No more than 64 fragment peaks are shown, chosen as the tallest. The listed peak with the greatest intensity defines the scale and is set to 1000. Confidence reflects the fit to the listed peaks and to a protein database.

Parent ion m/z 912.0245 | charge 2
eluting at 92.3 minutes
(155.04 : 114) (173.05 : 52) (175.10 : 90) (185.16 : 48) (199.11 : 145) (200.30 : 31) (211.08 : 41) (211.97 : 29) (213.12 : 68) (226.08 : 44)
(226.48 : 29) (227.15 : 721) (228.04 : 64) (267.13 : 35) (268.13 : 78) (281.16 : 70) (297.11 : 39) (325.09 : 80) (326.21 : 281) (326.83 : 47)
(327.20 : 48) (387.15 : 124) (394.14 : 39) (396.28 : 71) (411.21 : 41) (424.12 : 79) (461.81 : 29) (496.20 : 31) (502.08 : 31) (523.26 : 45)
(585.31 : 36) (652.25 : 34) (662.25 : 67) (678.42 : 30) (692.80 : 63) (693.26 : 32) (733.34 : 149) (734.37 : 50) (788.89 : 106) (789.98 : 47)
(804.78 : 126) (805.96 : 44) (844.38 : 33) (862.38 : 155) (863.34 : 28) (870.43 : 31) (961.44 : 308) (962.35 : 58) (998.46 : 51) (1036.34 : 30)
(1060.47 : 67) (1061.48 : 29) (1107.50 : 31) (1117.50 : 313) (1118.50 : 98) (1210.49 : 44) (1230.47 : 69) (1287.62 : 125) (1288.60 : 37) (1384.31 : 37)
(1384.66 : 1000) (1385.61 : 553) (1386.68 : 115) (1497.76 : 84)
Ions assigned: y1 175.10 | y3 387.15 | y5 662.25 | y6 733.34 | y7 862.38 | y8 961.44 | y9 1060.47 | y10 1117.50 | y12 1287.62 | y13 1384.66 | y13²⁺ 692.80 | y14 1497.76 | b2 227.15 | b3 326.21 | y7-H2O 844.38 | a2 199.11 | a4 411.21 | a7 678.42 | y6 M+1 734.37 | y7 M+1 863.34 | y8 M+1 962.35 | y9 M+1 1061.48 | y10 M+1 1118.50 | y12 M+1 1288.60 | y13 M+1 1385.61
Likeliest peptide: LLVLPGLGVVEAFQPDR (near certain)
Mods: none; Calculated monoisotopic mass: 1822.0353 Da; Share of listed intensity explained: 69%; Backbone bonds with an ion: 12 of 16; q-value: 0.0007

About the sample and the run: Peptides were produced with trypsin as the protease. The peptide ions were fragmented by HCD. MS2 resolution: low (0.5 m/z tolerance).